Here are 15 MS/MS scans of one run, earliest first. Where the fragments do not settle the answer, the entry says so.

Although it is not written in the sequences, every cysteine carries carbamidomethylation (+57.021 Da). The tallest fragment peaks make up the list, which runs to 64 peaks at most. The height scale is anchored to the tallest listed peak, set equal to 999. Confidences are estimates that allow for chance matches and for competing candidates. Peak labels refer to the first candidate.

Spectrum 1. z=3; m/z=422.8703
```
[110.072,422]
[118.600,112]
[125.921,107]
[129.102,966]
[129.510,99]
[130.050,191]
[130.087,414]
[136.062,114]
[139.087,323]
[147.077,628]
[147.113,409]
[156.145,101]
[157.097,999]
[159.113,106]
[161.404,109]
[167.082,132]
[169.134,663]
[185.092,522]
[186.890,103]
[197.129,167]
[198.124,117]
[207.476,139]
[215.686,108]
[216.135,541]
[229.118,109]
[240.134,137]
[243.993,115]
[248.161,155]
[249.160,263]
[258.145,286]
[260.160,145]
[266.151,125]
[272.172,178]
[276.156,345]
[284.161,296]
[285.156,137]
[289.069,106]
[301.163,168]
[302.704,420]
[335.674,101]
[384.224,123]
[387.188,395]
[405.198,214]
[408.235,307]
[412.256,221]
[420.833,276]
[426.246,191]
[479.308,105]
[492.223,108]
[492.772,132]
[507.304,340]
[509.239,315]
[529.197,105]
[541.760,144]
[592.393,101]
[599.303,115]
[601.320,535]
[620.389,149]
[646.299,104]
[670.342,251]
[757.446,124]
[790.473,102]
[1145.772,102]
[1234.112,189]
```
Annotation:
147.113	y1
276.156	y2
405.198	y3
601.320	y5
301.163	y5++
492.223	y8++
541.760	y9++
185.092	b2
284.161	b3
129.102	y1-H2O
130.087	y1-NH3
258.145	y2-H2O
387.188	y3-H2O
670.342	y6-H3PO4
335.674	y6-H3PO4++
492.772	y9-H3PO4++
167.082	b2-H2O
266.151	b3-H2O
157.097	a2
412.256	PVSK internal
Matches:
- SPVSKS[+79.9663]PVEEK [almost certain, 98%]

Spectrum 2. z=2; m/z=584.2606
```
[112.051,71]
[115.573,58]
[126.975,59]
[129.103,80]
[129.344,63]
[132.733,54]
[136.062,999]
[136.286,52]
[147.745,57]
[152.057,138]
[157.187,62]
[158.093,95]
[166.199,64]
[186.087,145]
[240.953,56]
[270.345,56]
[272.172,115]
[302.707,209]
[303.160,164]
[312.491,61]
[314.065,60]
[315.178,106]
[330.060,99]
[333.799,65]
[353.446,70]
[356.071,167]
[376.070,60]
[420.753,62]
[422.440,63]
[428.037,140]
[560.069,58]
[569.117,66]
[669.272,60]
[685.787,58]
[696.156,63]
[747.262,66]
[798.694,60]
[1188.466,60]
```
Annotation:
272.172	y2
186.087	b2
158.093	a2
Matches:
- NASGVVNSS[+79.9663]PR [about even, 40%]
- NAS[+79.9663]GVVNSSPR [less likely, 10%]
- NASGVVNS[+79.9663]SPR [less likely, 10%]
- something unlisted [about even, 40%]

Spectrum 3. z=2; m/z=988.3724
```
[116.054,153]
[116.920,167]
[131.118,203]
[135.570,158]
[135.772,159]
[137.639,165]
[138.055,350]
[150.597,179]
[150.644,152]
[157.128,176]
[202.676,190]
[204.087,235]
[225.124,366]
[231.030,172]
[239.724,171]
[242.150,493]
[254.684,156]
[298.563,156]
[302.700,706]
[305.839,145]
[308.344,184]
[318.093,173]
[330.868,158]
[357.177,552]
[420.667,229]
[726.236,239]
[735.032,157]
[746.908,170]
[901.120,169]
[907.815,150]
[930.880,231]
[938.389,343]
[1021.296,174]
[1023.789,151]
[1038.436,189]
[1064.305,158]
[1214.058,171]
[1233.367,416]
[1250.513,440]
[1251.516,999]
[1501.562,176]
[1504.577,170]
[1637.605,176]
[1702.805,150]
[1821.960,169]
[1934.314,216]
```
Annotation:
1038.436	y10
1250.513	y12
242.150	b2
357.177	b3
726.236	b6
225.124	b2-NH3
Matches:
- LQDSS[+79.9663]DPDTGSEEEGSSR [less likely, 35%]
- LQDS[+79.9663]SDPDTGSEEEGSSR [less likely, 20%]
- something unlisted [about even, 45%]

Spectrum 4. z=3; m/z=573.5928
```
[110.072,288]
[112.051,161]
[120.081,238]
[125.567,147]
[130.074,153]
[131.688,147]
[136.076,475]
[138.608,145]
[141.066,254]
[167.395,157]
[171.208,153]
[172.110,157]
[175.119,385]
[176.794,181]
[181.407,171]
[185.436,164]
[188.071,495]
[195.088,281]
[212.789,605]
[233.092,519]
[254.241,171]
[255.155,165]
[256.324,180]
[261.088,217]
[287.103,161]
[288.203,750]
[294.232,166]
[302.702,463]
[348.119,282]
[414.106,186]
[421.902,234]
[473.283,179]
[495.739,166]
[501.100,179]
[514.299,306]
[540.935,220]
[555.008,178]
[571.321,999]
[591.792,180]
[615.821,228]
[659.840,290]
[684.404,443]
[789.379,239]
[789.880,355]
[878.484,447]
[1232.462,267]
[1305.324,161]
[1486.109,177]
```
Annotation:
175.119	y1
288.203	y2
514.299	y4
571.321	y5
684.404	y6
878.484	y8
615.821	y11++
141.066	b2-H3PO4
540.935	precursor-H3PO4+++
110.072	Imm-H
136.076	Imm-Y
Matches:
- AS[+79.9663]YSSQHGHLGPELR [more likely than not, 75%]
- ASYS[+79.9663]SQHGHLGPELR [less likely, 20%]

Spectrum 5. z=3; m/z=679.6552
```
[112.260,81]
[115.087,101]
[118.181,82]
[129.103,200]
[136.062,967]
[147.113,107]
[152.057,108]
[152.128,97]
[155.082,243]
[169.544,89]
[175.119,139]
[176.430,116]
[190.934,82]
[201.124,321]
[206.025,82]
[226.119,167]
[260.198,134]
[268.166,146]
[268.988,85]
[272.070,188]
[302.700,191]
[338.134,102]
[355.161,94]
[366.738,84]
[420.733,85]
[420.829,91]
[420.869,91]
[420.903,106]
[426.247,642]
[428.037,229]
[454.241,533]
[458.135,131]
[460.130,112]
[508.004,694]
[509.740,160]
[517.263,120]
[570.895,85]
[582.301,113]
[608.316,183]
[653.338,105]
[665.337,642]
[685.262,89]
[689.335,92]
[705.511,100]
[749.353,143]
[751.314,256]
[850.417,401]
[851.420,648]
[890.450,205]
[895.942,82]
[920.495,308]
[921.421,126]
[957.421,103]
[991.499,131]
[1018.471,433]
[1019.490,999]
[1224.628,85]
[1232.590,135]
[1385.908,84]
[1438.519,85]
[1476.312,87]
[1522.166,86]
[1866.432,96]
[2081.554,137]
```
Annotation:
175.119	y1
426.247	y4
751.314	y7
921.421	y9
1018.471	y10
509.740	y10++
454.241	b4
608.316	b6
665.337	b7
890.450	b9
1019.490	b10
582.301	y6-H3PO4
653.338	y7-H3PO4
920.495	y10-H3PO4
991.499	a10
268.166	PGL internal
355.161	PQE internal
Matches:
- RPAEPGGPQEPGLASS[+79.9663]PPGR [highly likely, 85%]
- RPAEPGGPQEPGLAS[+79.9663]SPPGR [less likely, 15%]

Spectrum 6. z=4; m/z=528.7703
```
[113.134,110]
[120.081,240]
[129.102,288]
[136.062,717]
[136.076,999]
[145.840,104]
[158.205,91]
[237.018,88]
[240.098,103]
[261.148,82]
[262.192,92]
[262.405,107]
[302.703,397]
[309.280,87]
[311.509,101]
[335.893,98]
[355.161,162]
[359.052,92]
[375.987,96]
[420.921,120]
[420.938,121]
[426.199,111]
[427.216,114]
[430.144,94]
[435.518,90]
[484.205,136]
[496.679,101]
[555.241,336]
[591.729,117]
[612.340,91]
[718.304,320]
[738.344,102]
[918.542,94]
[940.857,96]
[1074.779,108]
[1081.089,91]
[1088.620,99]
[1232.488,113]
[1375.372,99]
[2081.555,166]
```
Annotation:
612.340	y5
426.199	b5
555.241	b6
718.304	b7
129.102	y1-H2O
355.161	PGAE internal
484.205	PGAEE internal
136.076	Imm-Y
Matches:
- APGAEEYAQQDVLKKSYSK [about even, 60%]
- something unlisted [about even, 40%]

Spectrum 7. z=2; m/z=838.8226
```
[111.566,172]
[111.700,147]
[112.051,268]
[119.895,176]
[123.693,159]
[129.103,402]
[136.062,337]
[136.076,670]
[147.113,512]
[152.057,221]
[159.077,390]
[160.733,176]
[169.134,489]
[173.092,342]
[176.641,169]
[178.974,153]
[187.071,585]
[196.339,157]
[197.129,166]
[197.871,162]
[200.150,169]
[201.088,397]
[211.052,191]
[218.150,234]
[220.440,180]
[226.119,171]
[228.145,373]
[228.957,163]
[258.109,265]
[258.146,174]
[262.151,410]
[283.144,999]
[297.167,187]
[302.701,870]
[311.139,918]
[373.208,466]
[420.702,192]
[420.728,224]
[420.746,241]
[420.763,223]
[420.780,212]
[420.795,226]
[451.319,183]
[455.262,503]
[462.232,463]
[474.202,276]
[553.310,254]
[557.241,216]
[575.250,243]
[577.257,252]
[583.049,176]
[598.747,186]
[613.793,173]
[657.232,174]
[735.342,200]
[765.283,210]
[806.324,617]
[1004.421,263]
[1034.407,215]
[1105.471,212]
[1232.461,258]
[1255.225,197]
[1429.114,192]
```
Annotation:
147.113	y1
218.150	y2
553.310	y5
765.283	y13++
311.139	b2
474.202	b3
575.250	b4
129.103	y1-H2O
1004.421	y10-H3PO4
1105.471	y11-H3PO4
557.241	b4-H2O
283.144	a2
136.076	Imm-Y
Matches:
- FYYTAGSS[+79.9663]S[+79.9663]PTHAK [about even, 40%]
- FYYTAGS[+79.9663]SS[+79.9663]PTHAK [about even, 40%]
- FYYTAGS[+79.9663]S[+79.9663]SPTHAK [less likely, 15%]

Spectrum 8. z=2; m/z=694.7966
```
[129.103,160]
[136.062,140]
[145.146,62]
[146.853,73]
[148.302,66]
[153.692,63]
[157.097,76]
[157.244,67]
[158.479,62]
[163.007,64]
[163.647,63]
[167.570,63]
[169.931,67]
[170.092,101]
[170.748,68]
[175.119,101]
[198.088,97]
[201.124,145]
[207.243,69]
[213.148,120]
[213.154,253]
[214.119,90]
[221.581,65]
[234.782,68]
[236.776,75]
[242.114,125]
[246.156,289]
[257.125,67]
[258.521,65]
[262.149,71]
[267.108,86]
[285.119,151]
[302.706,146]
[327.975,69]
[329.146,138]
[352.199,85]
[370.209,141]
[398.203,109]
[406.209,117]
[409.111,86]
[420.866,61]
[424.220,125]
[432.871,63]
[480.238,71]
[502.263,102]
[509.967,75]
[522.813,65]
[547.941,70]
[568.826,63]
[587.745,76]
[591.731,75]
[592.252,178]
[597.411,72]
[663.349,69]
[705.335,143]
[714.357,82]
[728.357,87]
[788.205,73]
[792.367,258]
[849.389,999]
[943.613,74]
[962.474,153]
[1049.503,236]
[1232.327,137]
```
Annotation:
175.119	y1
246.156	y2
592.252	y5
705.335	y6
792.367	y7
849.389	y8
962.474	y9
1049.503	y10
242.114	b3-H3PO4
329.146	b4-H3PO4
409.111	b4-H2O
Matches:
- TS[+79.9663]ASIGSLCADAR [about even, 55%]
- T[+79.9663]SASIGSLCADAR [about even, 40%]

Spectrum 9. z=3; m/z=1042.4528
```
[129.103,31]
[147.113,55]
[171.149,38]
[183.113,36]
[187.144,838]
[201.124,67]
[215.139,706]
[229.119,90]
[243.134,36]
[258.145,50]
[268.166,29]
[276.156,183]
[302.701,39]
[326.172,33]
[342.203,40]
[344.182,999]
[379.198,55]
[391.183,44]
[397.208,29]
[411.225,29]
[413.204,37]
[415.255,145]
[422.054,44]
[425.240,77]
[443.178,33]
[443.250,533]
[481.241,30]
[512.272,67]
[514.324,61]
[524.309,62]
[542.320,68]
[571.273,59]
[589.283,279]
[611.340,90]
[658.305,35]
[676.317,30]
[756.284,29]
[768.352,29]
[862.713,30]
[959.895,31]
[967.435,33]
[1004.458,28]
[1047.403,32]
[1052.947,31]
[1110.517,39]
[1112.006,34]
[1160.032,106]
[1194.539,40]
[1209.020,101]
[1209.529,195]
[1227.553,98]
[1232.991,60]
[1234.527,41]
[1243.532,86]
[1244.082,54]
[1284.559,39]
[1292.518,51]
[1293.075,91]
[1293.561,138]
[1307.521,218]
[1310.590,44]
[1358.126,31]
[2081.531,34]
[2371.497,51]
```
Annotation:
147.113	y1
276.156	y2
391.183	y3
589.283	y5
756.284	y6
1047.403	y8
1307.521	y10
959.895	y17++
1052.947	y19++
1209.020	y22++
1292.518	y23++
215.139	b2
344.182	b3
443.250	b4
542.320	b5
129.103	y1-H2O
258.145	y2-H2O
571.273	y5-H2O
658.305	y6-H3PO4
1310.590	y11-H3PO4
1160.032	y22-H3PO4++
1243.532	y23-H3PO4++
1293.075	y24-H3PO4++
326.172	b3-H2O
425.240	b4-H2O
524.309	b5-H2O
611.340	b6-H3PO4
187.144	a2
415.255	a4
514.324	a5
183.113	VT-H2O internal
201.124	VT internal
229.119	EV internal
243.134	LE internal
342.203	LEV internal
443.178	PTDE internal
1209.529	y22++ isotope
Matches:
- TLEVVS[+79.9663]PSQSVTGSAGHTPYYQS[+79.9663]PTDEK [almost certain, 98%]

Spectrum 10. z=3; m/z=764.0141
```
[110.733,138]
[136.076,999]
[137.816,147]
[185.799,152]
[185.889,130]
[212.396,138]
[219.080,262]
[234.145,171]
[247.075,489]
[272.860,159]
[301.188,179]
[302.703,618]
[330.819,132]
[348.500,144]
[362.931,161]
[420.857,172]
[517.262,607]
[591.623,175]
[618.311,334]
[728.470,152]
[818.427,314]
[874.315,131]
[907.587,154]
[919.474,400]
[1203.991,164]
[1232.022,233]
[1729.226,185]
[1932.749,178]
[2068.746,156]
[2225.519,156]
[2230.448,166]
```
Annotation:
234.145	y2
517.262	y5
618.311	y6
818.427	y8
919.474	y9
247.075	b2
219.080	a2
136.076	Imm-Y
Matches:
- MDYGEELRS[+79.9663]PITSLTPGESK [highly likely, 85%]
- something unlisted [less likely, 15%]

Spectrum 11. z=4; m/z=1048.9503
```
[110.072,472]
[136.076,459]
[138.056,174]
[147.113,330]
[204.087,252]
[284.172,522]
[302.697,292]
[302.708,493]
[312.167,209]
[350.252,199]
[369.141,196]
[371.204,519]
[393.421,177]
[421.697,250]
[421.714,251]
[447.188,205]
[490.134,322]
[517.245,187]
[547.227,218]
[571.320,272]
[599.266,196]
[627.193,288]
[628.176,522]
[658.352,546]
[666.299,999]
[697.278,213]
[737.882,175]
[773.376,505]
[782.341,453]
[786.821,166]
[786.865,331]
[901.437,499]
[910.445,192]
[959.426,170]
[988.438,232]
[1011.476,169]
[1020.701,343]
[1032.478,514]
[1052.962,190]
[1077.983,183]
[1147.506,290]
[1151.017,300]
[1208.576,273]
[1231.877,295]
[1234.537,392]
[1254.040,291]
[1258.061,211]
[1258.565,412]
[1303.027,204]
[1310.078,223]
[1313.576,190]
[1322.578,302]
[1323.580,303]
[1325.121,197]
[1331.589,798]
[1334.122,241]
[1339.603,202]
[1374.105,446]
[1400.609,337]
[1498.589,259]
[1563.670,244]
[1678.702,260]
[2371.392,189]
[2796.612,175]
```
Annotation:
147.113	y1
284.172	y2
371.204	y3
571.320	y5
658.352	y6
773.376	y7
901.437	y8
1032.478	y9
1147.506	y10
1234.537	y11
1331.589	y12
666.299	y12++
1498.589	y13
1339.603	b13
1313.576	y12-H2O
1400.609	y13-H3PO4
1563.670	y14-H3PO4
782.341	y14-H3PO4++
1678.702	y15-H3PO4
1052.962	y19-H3PO4++
1310.078	y24-H3PO4++
490.134	b4-H2O
547.227	b5-H3PO4
627.193	b5-H2O
628.176	b5-NH3
1322.578	b13-NH3
786.865	b15-NH3++
1151.017	b22-NH3++
1258.061	b24-NH3++
110.072	Imm-H
136.076	Imm-Y
1258.565	b24-NH3++ isotope
1323.580	b13-NH3 isotope
Matches:
- QS[+79.9663]PDHPTVGAGVLHITENGPTEVDYS[+79.9663]PSDMQDSSLSHK [highly likely, 90%]

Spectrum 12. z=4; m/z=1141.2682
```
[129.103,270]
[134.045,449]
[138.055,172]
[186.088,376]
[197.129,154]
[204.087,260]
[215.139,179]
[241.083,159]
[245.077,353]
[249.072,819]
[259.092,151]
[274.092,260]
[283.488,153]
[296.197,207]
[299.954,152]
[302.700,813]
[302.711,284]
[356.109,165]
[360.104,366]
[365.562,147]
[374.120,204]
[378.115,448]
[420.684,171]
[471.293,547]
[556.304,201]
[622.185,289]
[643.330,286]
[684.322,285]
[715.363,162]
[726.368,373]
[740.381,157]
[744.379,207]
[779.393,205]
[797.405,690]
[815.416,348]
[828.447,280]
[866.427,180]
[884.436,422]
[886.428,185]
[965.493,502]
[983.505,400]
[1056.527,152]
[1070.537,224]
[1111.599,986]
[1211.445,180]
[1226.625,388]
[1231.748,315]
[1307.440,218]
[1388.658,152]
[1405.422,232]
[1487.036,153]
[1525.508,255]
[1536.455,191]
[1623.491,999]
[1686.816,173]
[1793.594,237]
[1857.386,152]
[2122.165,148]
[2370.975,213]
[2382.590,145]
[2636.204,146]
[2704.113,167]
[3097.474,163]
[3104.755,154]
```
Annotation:
471.293	y4
715.363	y6
828.447	y7
1111.599	y10
556.304	y10++
1226.625	y11
186.088	b2
1388.658	b12
129.103	y1-H2O
Matches:
- GQEPNDTNQYLKPPSRPS[+79.9663]PDSSESDWETLDPSVLEDPNLK [less likely, 25%]
- GQEPNDTNQY[+79.9663]LKPPSRPSPDSSESDWETLDPSVLEDPNLK [less likely, 10%]
- GQEPNDTNQYLKPPS[+79.9663]RPSPDSSESDWETLDPSVLEDPNLK [less likely, 5%]
- something unlisted [about even, 60%]

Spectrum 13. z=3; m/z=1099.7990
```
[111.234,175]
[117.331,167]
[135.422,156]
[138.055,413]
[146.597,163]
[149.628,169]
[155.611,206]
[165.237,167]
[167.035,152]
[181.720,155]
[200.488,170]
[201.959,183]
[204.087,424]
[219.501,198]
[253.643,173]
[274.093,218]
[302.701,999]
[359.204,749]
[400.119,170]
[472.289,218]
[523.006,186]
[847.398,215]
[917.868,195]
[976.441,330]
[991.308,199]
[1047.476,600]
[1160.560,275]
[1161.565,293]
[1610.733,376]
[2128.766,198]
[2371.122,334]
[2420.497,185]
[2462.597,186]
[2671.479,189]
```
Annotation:
359.204	y3
472.289	y4
847.398	y7
976.441	y8
1047.476	y9
1160.560	y10
1610.733	y14
917.868	b15++
1161.565	y10 isotope
Matches:
- RTDS[+79.9663]THSSNESEYIFSSEIAEMEDIPSR [less likely, 20%]
- RTDSTHS[+79.9663]SNESEYIFSSEIAEMEDIPSR [less likely, 15%]
- RTDSTHSS[+79.9663]NESEYIFSSEIAEMEDIPSR [less likely, 15%]
- RTDSTHSSNES[+79.9663]EYIFSSEIAEMEDIPSR [less likely, 15%]
- something unlisted [less likely, 35%]

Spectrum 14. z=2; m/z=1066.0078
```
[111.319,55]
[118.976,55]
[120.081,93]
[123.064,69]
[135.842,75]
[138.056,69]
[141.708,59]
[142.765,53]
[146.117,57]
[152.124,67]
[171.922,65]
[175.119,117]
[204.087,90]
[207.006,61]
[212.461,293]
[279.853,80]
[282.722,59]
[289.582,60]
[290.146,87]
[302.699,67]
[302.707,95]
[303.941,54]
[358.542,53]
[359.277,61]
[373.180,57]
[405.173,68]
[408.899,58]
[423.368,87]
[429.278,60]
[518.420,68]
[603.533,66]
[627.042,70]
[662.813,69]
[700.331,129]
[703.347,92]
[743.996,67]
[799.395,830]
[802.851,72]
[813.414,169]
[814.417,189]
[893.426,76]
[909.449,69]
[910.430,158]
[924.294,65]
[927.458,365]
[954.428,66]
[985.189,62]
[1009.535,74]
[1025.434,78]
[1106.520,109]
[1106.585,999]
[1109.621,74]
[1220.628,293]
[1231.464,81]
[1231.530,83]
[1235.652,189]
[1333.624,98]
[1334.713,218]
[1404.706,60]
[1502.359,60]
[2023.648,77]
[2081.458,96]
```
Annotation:
175.119	y1
290.146	y2
405.173	y3
799.395	y7
1009.535	y9
1106.585	y10
1220.628	y11
1025.434	b9
700.331	b7-H3PO4
813.414	b8-H3PO4
927.458	b9-H3PO4
120.081	Imm-F
Matches:
- GELS[+79.9663]PSFLNPPLPPSIDDR [more likely than not, 70%]
- GELSPS[+79.9663]FLNPPLPPSIDDR [less likely, 20%]

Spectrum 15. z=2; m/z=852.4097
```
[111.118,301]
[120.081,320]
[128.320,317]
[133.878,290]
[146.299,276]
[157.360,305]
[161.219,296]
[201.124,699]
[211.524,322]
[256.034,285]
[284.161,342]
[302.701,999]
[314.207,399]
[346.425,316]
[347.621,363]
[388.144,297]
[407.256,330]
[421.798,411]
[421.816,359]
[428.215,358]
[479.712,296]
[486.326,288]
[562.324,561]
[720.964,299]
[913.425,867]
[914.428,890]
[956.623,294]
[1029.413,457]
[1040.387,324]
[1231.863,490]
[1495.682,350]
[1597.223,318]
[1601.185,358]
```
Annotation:
1029.413	y10
314.207	b3
562.324	b5
201.124	y2-H3PO4
120.081	Imm-F
Matches:
- VLTTFLPDSSVSGTS[+79.9663]L [more likely than not, 65%]
- VLTTFLPDSSVS[+79.9663]GTSL [less likely, 10%]
- VLTTFLPDSS[+79.9663]VSGTSL [less likely, 5%]
- VLTTFLPDSSVSGT[+79.9663]SL [less likely, 5%]
- something unlisted [less likely, 15%]

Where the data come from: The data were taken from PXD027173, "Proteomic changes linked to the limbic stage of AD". The biological material was derived from Homo sapiens. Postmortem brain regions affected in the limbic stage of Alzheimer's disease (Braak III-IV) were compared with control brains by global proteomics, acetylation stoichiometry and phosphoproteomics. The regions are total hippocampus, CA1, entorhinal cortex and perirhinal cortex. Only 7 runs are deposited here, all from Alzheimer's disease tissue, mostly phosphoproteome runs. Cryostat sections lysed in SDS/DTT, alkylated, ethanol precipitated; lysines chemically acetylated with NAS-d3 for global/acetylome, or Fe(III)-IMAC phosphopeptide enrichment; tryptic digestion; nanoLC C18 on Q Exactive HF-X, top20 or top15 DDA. Conditions of this sample: material: brain tissue, CA1 field of hippocampus; clinical group: Alzheimer's disease (Braak stage III-IV); extract: Fe(III)-IMAC phosphopeptide enrichment. Proteins were proteolysed with trypsin. The spectra were recorded with HCD fragmentation.